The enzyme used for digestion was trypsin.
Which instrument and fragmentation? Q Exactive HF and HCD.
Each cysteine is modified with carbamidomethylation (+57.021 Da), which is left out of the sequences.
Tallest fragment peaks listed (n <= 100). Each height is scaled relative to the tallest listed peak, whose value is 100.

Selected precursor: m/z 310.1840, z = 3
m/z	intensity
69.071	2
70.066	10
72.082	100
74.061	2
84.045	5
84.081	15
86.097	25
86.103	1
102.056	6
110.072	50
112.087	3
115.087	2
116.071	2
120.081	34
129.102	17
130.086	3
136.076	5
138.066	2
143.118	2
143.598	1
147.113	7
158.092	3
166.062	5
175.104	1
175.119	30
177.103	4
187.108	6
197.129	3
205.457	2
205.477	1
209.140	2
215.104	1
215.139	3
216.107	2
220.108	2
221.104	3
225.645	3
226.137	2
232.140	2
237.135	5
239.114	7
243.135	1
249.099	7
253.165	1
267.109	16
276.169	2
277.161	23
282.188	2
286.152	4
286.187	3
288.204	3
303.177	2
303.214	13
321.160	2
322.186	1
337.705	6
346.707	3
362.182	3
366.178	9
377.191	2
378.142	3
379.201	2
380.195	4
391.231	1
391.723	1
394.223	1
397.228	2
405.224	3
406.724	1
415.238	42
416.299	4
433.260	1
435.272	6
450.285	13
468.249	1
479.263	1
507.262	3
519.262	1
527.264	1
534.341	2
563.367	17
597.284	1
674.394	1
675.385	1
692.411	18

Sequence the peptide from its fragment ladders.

Precursor record: m/z 310.1840 | charge 3+ | neutral mass 927.530 Da.

We read the y series from the C-terminus, starting from water plus a proton (19.018):
y1 175.119: +156.101 = R
y2 303.214: +128.095 = K
y3 450.285: +147.071 = F
y4 563.367: +113.082 = L/I
y5 692.411: +129.044 = E
The gap from the last y ion to the whole peptide (MH+) is 236.13, which corresponds to a gap consistent with H + V

In the b series, reading runs from the N-terminus and begins at a proton (1.007):
b2 237.135: +236.128 = a gap consistent with H + V
b3 366.178: +129.043 = E
b4 479.263: +113.085 = L/I
Interval from the last b ion to the full peptide (MH+ less H2O): 431.26 = a gap (residues unknown)

What the steps support is [236.128]ELFKR; they leave the rest open. Leu and Ile weigh the same, so both are written L.

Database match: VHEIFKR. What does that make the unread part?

VH weighs 236.127, for the gap of 236.128.
Peptide mass: 927.529 Da (calculated).

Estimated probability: 0.99
Ions assigned: 175.119 y1 | 303.214 y2 | 450.285 y3 | 225.645 y3^2 | 563.367 y4 | 282.188 y4^2 | 692.411 y5 | 346.707 y5^2 | 415.238 y6^2 | 277.161 y6^3 | 237.135 b2 | 366.178 b3 | 479.263 b4 | 158.092 y1-NH3 | 286.187 y2-NH3 | 143.598 y2-NH3^2 | 433.260 y3-NH3 | 674.394 y5-H2O | 675.385 y5-NH3 | 337.705 y5-H2O^2 | 406.724 y6-NH3^2 | 209.140 a2 | 215.139 internal EI-CO | 239.114 internal HE-CO | 243.135 internal EI | 249.099 internal HE-H2O | 267.109 internal HE | 276.169 internal FK | 362.182 internal HEI-H2O | 380.195 internal HEI | 527.264 internal HEIF | 72.082 immonium V | 84.045 immonium E-H2O | 84.081 immonium K-NH3 | 86.097 immonium L/I | 102.056 immonium E | 110.072 immonium H | 112.087 immonium R-NH3 | 120.081 immonium F